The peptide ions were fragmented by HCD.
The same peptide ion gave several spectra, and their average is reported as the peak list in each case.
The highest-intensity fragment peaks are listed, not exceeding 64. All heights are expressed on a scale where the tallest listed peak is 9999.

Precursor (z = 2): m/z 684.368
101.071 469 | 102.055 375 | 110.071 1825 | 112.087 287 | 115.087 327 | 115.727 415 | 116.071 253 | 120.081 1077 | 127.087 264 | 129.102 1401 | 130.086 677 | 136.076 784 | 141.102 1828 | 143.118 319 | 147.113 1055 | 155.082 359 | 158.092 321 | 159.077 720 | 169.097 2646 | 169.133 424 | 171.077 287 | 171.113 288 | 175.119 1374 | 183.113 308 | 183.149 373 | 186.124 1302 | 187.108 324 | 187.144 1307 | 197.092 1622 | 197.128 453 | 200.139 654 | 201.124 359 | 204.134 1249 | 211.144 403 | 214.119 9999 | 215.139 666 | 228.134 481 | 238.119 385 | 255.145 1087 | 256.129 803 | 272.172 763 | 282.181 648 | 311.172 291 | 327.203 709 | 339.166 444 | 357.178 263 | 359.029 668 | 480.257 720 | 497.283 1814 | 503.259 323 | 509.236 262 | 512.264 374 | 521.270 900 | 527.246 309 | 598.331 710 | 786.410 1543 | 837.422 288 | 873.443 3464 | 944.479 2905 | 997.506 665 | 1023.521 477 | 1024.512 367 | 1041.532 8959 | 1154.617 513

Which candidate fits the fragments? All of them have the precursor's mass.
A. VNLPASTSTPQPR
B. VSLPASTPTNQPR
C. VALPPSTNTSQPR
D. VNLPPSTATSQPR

Candidate A, VNLPASTSTPQPR. Ion types: b and y; matched: 12 for A, 3 for B, 3 for C and 8 for D.

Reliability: high, 99%
Identified fragments: 101.071 immonium Q | 112.087 immonium R-NH3 | 141.102 internal-PA-CO | 158.092 y1-NH3+ | 159.077 internal-AS | 169.097 internal-PA | 175.119 y1+ | 183.149 internal-LP-CO | 186.124 a2+ | 197.092 b2-NH3+ | 200.139 internal-NL-CO | 211.144 internal-LP | 214.119 b2+ | 228.134 internal-NL | 238.119 internal-PAS-H2O | 255.145 y2-NH3+ | 256.129 internal-PAS | 272.172 y2+ | 282.181 internal-LPA | 327.203 b3+ | 357.178 internal-PAST | 480.257 y4-NH3+ | 497.283 y4+ | 512.264 y10-H2O++ | 521.270 y10++ | 598.331 y5+ | 786.410 y7+ | 873.443 y8+ | 944.479 y9+ | 1023.521 y10-H2O+ | 1024.512 y10-NH3+ | 1041.532 y10+ | 1154.617 y11+